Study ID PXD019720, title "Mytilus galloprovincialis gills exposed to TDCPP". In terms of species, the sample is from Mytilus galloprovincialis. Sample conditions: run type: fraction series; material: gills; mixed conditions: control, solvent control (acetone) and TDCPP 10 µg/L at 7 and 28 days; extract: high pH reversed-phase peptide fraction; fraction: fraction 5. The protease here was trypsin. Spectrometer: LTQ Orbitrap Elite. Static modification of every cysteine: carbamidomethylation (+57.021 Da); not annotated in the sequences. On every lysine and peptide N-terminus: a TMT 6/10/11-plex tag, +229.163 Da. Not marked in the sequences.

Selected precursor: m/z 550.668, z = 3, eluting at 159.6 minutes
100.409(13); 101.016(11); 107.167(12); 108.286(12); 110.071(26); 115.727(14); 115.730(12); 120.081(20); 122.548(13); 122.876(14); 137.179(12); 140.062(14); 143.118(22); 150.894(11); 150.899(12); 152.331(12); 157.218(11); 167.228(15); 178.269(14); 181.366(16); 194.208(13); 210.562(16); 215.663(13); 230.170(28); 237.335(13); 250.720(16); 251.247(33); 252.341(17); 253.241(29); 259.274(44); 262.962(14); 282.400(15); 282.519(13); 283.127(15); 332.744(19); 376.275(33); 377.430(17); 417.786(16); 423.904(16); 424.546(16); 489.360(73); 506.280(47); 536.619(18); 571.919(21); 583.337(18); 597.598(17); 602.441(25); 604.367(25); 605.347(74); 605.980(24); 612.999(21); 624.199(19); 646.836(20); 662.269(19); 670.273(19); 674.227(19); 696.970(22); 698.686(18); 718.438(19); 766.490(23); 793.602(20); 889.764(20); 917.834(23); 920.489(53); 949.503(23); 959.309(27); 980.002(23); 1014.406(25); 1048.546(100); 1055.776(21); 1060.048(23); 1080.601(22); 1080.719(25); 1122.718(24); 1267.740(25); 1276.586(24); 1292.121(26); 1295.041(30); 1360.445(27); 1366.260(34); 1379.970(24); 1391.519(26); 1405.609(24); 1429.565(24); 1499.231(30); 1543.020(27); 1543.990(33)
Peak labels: 120.081 F immonium | 230.170 intact tag | 376.275 y1 | 489.360 y2 | 506.280 b2 | 602.441 y3 | 605.347 b3 | 718.438 b4 | 920.489 b6 | 1048.546 b8
Top hit: EFVISDAGIIK (firm, 99%)
Formula: C71[13C]8H130N14[15N]2O21
Monoisotopic mass: 1648.9806 Da
Backbone bonds with an ion: 7 of 10
Protein match: Serine hydroxymethyltransferase (MGAL_10B048734, A0A8B6GKD8)
Position in protein: 450-460
Taxon: Mytilus galloprovincialis
Order taken from the database: E1-F2, S5-D6, A7-G8